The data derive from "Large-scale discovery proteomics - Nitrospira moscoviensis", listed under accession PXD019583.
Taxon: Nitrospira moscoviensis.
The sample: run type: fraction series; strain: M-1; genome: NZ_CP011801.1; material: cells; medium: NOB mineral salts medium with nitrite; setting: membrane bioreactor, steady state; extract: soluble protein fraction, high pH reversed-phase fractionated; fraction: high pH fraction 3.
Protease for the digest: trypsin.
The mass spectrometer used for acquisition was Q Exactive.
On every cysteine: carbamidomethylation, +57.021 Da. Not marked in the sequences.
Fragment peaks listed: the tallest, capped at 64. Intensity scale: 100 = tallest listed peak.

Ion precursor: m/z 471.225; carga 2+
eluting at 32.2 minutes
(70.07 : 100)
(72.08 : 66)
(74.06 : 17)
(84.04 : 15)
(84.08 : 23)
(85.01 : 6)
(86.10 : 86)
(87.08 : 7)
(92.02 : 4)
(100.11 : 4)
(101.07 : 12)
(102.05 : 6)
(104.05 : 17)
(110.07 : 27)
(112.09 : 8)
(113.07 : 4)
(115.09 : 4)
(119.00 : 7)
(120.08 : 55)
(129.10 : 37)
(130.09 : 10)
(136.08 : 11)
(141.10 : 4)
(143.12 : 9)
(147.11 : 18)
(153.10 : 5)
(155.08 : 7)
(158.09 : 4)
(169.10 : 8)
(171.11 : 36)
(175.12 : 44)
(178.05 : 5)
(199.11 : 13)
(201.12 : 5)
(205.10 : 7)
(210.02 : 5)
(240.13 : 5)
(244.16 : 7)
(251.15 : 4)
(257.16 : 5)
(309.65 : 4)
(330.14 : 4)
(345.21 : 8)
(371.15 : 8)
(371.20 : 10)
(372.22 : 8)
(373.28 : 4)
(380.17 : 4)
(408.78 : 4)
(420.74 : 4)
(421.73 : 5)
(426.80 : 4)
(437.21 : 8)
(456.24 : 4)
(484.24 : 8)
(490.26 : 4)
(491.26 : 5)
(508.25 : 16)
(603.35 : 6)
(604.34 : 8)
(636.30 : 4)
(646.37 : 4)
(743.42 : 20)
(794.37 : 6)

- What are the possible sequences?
  FGTQAFDR
Certainty: 99%
Lower-ranked matches: none

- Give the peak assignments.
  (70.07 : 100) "unassigned"
(72.08 : 66) "unassigned"
(74.06 : 17) "imm. T"
(84.04 : 15) "imm. Q-NH3"
(84.08 : 23) "unassigned"
(85.01 : 6) "unassigned"
(86.10 : 86) "unassigned"
(87.08 : 7) "unassigned"
(92.02 : 4) "unassigned"
(100.11 : 4) "unassigned"
(101.07 : 12) "imm. Q"
(102.05 : 6) "unassigned"
(104.05 : 17) "unassigned"
(110.07 : 27) "unassigned"
(112.09 : 8) "imm. R-NH3"
(113.07 : 4) "unassigned"
(115.09 : 4) "unassigned"
(119.00 : 7) "unassigned"
(120.08 : 55) "imm. F"
(129.10 : 37) "unassigned"
(130.09 : 10) "unassigned"
(136.08 : 11) "unassigned"
(141.10 : 4) "unassigned"
(143.12 : 9) "unassigned"
(147.11 : 18) "unassigned"
(153.10 : 5) "unassigned"
(155.08 : 7) "unassigned"
(158.09 : 4) "y1-NH3"
(169.10 : 8) "unassigned"
(171.11 : 36) "unassigned"
(175.12 : 44) "y1"
(178.05 : 5) "unassigned"
(199.11 : 13) "unassigned"
(201.12 : 5) "unassigned"
(205.10 : 7) "b2"
(210.02 : 5) "unassigned"
(240.13 : 5) "unassigned"
(244.16 : 7) "unassigned"
(251.15 : 4) "unassigned"
(257.16 : 5) "unassigned"
(309.65 : 4) "y5-H2O(2+)"
(330.14 : 4) "unassigned"
(345.21 : 8) "unassigned"
(371.15 : 8) "unassigned"
(371.20 : 10) "unassigned"
(372.22 : 8) "unassigned"
(373.28 : 4) "unassigned"
(380.17 : 4) "unassigned"
(408.78 : 4) "unassigned"
(420.74 : 4) "unassigned"
(421.73 : 5) "unassigned"
(426.80 : 4) "unassigned"
(437.21 : 8) "y3"
(456.24 : 4) "unassigned"
(484.24 : 8) "unassigned"
(490.26 : 4) "unassigned"
(491.26 : 5) "unassigned"
(508.25 : 16) "y4"
(603.35 : 6) "unassigned"
(604.34 : 8) "unassigned"
(636.30 : 4) "y5"
(646.37 : 4) "unassigned"
(743.42 : 20) "unassigned"
(794.37 : 6) "y7"

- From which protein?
  Coproporphyrinogen III oxidase (hemY, A0A0K2G9A8), residues 161 to 168.

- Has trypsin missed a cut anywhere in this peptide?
  None.

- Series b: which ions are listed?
  b2.